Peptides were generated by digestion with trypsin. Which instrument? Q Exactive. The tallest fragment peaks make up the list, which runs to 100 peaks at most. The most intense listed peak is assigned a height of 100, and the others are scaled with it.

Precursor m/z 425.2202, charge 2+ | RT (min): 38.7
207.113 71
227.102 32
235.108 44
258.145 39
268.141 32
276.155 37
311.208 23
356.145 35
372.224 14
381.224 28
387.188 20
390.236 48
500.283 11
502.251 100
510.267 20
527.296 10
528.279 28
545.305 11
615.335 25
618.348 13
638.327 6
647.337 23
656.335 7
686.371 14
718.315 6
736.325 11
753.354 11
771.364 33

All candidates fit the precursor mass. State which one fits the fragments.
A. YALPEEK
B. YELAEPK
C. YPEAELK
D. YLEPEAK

Choose A, YALPEEK.

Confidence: high
Assignments: y(2) (276.155), y(4) (502.251), y(5) (615.335), y(6) (686.371), b(2) (235.108), y(2)-H2O (258.145), y(3)-H2O (387.188), a(2) (207.113), internal PE (227.102), internal PEE (356.145)